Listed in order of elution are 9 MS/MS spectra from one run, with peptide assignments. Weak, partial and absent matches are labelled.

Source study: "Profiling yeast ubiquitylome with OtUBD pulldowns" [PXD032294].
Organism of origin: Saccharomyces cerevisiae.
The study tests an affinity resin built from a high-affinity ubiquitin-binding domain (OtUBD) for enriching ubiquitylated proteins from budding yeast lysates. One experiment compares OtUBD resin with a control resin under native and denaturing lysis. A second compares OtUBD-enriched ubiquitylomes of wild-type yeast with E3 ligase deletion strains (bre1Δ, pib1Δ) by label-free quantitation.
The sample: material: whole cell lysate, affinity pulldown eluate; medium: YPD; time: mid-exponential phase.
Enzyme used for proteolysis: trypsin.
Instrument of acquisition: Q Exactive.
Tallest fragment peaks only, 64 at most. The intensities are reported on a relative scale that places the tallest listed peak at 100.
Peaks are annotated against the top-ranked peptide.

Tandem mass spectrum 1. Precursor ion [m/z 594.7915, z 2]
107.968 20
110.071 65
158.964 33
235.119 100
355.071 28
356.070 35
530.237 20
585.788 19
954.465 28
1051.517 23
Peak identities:
110.071  imm. H
235.119  b2
585.788  p-H2O++
954.465  y8
1051.517  y9
Best match: HPSESEHPIR
Conf.: 0.60
Precursor neutral mass: 1187.568 Da

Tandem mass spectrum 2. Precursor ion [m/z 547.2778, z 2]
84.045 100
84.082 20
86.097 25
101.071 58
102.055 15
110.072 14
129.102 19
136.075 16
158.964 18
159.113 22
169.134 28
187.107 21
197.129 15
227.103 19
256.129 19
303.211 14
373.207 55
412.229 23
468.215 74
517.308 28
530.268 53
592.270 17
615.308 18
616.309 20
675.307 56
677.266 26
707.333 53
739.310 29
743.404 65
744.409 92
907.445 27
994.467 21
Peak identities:
84.082  imm. K-NH3
86.097  imm. L/I
129.102  y1-H2O
159.113  a2
187.107  b2
256.129  b3-H2O
615.308  b6
707.333  y7
907.445  y9
994.467  y10
Best match: VSSINNTSSGK
Conf.: 0.90
Species: Saccharomyces cerevisiae
Precursor neutral mass: 1092.541 Da

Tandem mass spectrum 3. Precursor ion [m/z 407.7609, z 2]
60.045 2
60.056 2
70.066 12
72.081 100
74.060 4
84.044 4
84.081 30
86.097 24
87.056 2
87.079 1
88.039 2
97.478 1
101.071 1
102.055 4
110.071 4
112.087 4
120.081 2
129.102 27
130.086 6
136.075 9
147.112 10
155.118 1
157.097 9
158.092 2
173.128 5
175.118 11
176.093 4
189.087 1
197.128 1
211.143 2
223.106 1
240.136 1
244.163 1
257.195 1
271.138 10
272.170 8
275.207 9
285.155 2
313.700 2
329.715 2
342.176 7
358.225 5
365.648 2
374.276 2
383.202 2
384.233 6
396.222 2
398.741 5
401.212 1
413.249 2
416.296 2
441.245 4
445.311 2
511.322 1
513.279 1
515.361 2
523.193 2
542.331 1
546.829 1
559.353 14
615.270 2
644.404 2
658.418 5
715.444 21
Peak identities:
72.081  imm. V
84.081  imm. K-NH3
87.056  imm. N
129.102  a2
130.086  y1-NH3
147.112  y1
157.097  b2
257.195  y2-H2O
271.138  int(GVN)
275.207  y2
285.155  int(VNA)
329.715  y6++
342.176  int(GVNA)
358.225  y7++
374.276  y3
413.249  a5
441.245  b5
445.311  y4
542.331  y5-NH3
559.353  y5
658.418  y6
715.444  y7
Best match: VGVNAVKK
Conf.: 0.99
Species: Saccharomyces cerevisiae
Precursor neutral mass: 813.507 Da

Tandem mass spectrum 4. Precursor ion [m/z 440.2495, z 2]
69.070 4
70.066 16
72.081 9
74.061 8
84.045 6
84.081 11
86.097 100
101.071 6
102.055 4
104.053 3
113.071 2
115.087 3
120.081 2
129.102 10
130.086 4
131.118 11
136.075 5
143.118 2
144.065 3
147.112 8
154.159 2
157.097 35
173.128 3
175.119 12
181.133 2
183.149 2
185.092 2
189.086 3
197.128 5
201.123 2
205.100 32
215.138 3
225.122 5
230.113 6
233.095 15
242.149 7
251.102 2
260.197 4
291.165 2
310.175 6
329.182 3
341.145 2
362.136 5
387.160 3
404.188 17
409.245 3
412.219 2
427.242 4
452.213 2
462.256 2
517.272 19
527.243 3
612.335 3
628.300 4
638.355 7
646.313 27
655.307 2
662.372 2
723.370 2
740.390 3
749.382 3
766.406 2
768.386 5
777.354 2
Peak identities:
72.081  imm. V
74.061  imm. T
84.045  imm. Q-NH3
84.081  imm. K-NH3
86.097  imm. L/I
101.071  imm. Q
129.102  y1-H2O
130.086  y1-NH3
136.075  imm. Y
147.112  y1
225.122  b2-NH3
242.149  b2
310.175  y2
329.182  int(TQV)
409.245  y3
638.355  y5
749.382  y6-NH3
766.406  y6
Best match: LQTQVYK
Conf.: 0.99
Precursor neutral mass: 878.484 Da

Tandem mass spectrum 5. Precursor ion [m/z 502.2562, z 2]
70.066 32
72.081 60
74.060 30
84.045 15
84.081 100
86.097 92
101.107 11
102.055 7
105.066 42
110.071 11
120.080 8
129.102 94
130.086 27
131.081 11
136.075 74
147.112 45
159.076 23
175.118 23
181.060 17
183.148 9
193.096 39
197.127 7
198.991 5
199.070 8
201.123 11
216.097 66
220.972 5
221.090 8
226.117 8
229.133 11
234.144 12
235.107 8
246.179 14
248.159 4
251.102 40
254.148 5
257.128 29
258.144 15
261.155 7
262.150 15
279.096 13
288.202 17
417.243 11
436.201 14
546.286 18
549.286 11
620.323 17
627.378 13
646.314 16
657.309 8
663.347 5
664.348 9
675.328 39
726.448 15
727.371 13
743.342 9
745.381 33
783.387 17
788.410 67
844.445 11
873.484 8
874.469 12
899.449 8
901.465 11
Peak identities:
84.045  imm. E-H2O
86.097  imm. L/I
102.055  imm. E
175.118  y1
199.070  b2-NH3
216.097  b2
288.202  y2
417.243  y3
546.286  y4
675.328  y5
788.410  y6
899.449  y7-NH3
Best match: SQIEEEIR
Conf.: 0.99
Species: Saccharomyces cerevisiae
Precursor neutral mass: 1002.498 Da

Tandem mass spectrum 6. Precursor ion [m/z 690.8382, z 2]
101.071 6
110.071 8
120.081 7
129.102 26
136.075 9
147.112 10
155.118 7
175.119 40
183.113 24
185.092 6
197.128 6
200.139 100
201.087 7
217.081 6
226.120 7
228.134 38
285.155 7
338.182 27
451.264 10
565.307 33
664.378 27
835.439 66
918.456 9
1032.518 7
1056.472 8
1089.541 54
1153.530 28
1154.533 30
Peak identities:
136.075  imm. Y
175.119  y1
200.139  a2
228.134  b2
285.155  b3
338.182  y2
451.264  y3
565.307  y4
664.378  y5
835.439  y7
1032.518  y9-CH4SO
1089.541  y10-CH4SO
1153.530  y10
1154.533  y10 13C
Best match: NLGNM(ox)GNVNLYR
Conf.: 0.99
Species: Saccharomyces cerevisiae
Precursor neutral mass: 1379.662 Da

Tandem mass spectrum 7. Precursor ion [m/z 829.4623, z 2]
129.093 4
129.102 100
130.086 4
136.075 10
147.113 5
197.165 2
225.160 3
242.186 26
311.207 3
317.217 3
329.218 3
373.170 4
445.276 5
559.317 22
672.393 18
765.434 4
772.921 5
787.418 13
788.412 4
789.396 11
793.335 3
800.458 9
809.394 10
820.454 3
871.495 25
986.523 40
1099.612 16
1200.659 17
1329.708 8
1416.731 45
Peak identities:
129.102  y1-H2O
130.086  y1-NH3
147.113  y1
225.160  b2-NH3
242.186  b2
311.207  b3-H2O
317.217  y3
329.218  b3
445.276  y4
672.393  b6
772.921  y14++
787.418  b7
800.458  y7
820.454  p-H2O++
871.495  y8
986.523  b9
1099.612  b10
1200.659  y11
1329.708  y12
1416.731  y13
Best match: LKSETIDAQINQGLK
Conf.: 0.99
Species: Saccharomyces cerevisiae
Precursor neutral mass: 1656.910 Da

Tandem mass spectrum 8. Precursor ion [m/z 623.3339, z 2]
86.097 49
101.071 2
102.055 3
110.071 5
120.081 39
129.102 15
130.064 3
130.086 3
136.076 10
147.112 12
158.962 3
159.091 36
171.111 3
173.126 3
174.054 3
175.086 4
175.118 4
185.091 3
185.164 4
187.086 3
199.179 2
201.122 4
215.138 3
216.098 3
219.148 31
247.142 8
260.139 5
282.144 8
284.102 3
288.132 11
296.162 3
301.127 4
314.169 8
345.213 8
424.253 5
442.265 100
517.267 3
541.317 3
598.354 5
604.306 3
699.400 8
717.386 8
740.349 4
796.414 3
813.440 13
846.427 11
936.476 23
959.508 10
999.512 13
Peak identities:
120.081  imm. F
129.102  y1-H2O
130.086  y1-NH3
147.112  y1
159.091  imm. W
216.098  int(NT)
219.148  a2
247.142  b2
296.162  int(PPT)
301.127  int(WN)
345.213  y3
424.253  y4-H2O
442.265  y4
598.354  y6
699.400  y7
796.414  y8-NH3
813.440  y8
999.512  y9
Best match: VFWNTGVPPTK
Conf.: 0.99
Species: Saccharomyces cerevisiae
Precursor neutral mass: 1244.653 Da

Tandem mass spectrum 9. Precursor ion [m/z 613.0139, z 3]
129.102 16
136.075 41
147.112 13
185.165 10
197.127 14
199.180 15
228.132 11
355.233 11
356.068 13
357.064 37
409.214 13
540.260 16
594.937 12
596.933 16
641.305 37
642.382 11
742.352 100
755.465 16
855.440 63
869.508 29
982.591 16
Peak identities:
228.132  int(LN)
409.214  y3
540.260  y4
641.305  y5
642.382  b6
742.352  y6
755.465  b7
855.440  y7
869.508  b8
982.591  b9
Best match: TKAEIVLNILTTMFSR
Conf.: 0.98
Species: Saccharomyces cerevisiae
Precursor neutral mass: 1836.020 Da